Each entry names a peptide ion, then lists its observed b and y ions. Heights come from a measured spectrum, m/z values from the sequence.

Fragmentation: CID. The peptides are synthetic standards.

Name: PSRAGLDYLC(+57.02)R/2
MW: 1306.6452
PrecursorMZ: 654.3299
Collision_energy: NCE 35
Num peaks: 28
185.092 1 b2
235.130 1 b5^2
335.150 2 y2
341.193 5 b3
349.185 1 b7^2
363.666 1 y5^2
412.230 1 b4
420.208 1 y6^2
430.717 1 b8^2
448.234 3 y3
469.252 1 b5
484.237 1 y8^2
487.259 1 b9^2
562.287 4 y9^2
567.274 1 b10^2
582.336 5 b6
605.803 4 y10^2
611.297 100 y4
697.363 87 b7
726.324 5 y5
839.408 2 y6
860.426 5 b8
896.429 8 y7
967.467 19 y8
973.510 9 b9
1123.568 1 y9
1133.541 4 b10
1210.600 1 y10

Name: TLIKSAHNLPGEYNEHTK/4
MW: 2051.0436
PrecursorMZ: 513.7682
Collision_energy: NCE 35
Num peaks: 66
147.113 1 y1
172.092 1 y4^3
193.113 1 y3^2
210.106 1 y5^3
215.139 13 b2
248.160 4 y2
251.154 1 b7^3
257.635 1 y4^2
264.461 1 y6^3
272.179 1 b5^2
289.168 1 b8^3
307.475 1 y7^3
307.697 1 b6^2
314.656 3 y5^2
326.482 4 y8^3
326.863 3 b9^3
328.223 3 b3
358.833 3 y9^3
359.213 3 b10^3
376.227 9 b7^2
385.219 10 y3
396.188 17 y6^2
396.528 17 y10^3
421.235 4 b12^3
433.248 29 b8^2
434.542 4 y11^3
456.318 3 b4
460.709 10 y7^2
475.589 24 b13^3
480.229 7 y12^3
489.790 35 b9^2
513.604 1 b14^3
514.262 1 y4
532.918 5 y14^3
537.746 48 y9^2
538.317 39 b10^2
543.350 2 b5
556.618 2 b15^3
566.827 11 b11^2
575.617 13 y15^3
594.288 12 y10^2
602.304 7 b16^3
613.311 100 y16^3
614.387 8 b6
628.305 17 y5
631.349 40 b12^2
651.006 3 y17^3
651.310 20 y11^2
712.880 8 b13^2
719.839 3 y12^2
751.446 2 b7
755.358 2 y13^2
769.902 2 b14^2
791.368 8 y6
798.874 13 y14^2
834.423 5 b15^2
865.489 1 b8
919.463 1 y16^2
920.411 1 y7
953.476 1 b17^2
977.432 2 y8
978.573 6 b9
1074.485 4 y9
1075.626 3 b10
1187.569 1 y10
1261.690 1 b12

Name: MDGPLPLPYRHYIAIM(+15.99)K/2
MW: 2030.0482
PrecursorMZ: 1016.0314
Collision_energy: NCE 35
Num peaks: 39
294.148 1 y2
304.096 1 b3
401.149 1 b4
407.232 1 y3
478.269 3 y4
514.233 1 b5
524.292 1 y8^2
570.797 1 b10^2
591.353 1 y5
611.286 1 b6
639.327 1 b11^2
654.350 1 y10^2
710.892 1 y11^2
720.858 2 b12^2
724.370 1 b7
754.417 2 y6
759.419 4 y12^2
777.400 2 b13^2
812.919 8 b14^2
815.961 1 y13^2
821.423 1 b8
869.461 10 b15^2
891.476 1 y7
892.998 46 y15^2
942.979 12 b16^2
950.511 1 y16^2
984.486 100 b9
1047.577 1 y8
1140.587 1 b10
1277.646 1 b11
1307.693 4 y10
1420.777 1 y11
1440.709 2 b12
1517.830 2 y12
1553.793 4 b13
1624.830 2 b14
1630.914 1 y13
1737.915 3 b15
1884.950 1 b16

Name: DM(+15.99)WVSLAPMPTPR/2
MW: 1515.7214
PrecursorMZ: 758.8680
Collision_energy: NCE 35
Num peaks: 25
263.070 2 b2
272.172 10 y2
349.686 3 y6^2
373.219 10 y3
385.205 5 y7^2
449.149 7 b3
470.272 23 y4
485.263 5 y9^2
548.217 11 b4
601.313 8 y5
635.249 9 b5
698.365 100 y6
701.354 16 y12^2
769.403 68 y7
819.371 28 b7
882.487 10 y8
916.423 37 b8
969.519 40 y9
1047.464 12 b9
1068.587 11 y10
1144.517 17 b10
1245.564 7 b11
1254.666 8 y11
1342.617 3 b12
1401.702 1 y12

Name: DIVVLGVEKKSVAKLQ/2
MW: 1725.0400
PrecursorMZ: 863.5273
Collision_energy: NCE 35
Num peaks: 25
260.160 1 y2
328.187 15 b3
388.255 5 y3
427.255 12 b4
451.295 1 y8^2
459.293 5 y4
477.287 1 b9^2
540.339 5 b5
541.334 2 b10^2
558.361 2 y5
565.351 2 y10^2
593.861 3 y11^2
597.361 8 b6
634.385 2 b12^2
645.393 7 y6
650.403 6 y12^2
669.903 3 b13^2
696.429 7 b7
699.938 10 y13^2
733.951 47 b14^2
749.472 7 y14^2
773.488 12 y7
790.493 100 b15^2
806.014 20 y15^2
825.472 19 b8

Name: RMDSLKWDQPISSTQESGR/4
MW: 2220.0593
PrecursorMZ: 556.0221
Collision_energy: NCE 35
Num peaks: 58
160.090 1 y3^2
175.119 1 y1
202.092 1 b3^2
224.611 1 y4^2
232.140 3 y2
244.467 1 b6^3
288.640 4 y5^2
302.150 1 b5^2
306.494 1 b7^3
319.172 13 y3
339.164 4 y6^2
366.197 2 b6^2
382.680 4 y7^2
387.522 5 b9^3
403.176 1 b3
419.873 25 b10^3
426.196 9 y8^2
448.215 100 y4
457.568 74 b11^3
459.237 1 b7^2
482.738 1 y9^2
486.578 33 b12^3
490.208 1 b4
515.589 1 b13^3
516.750 2 b8^2
531.265 3 y10^2
540.266 4 y14^3
549.272 2 b14^3
576.274 24 y5
577.960 2 y15^3
580.779 42 b9^2
591.958 11 b15^3
595.294 1 y11^2
603.292 2 b5
606.971 1 y16^3
629.306 3 b10^2
634.972 18 b16^3
645.313 1 y17^3
663.983 11 b17^3
677.321 6 y6
685.848 34 b11^2
688.993 1 y18^3
729.364 21 b12^2
731.387 2 b6
764.353 15 y7
772.880 11 b13^2
823.404 11 b14^2
851.385 41 y8
866.437 1 y15^2
887.433 5 b15^2
917.466 1 b7
951.954 1 b16^2
964.469 1 y9
995.470 1 b17^2
1023.981 1 b18^2
1032.493 1 b8
1061.522 1 y10
1160.552 1 b9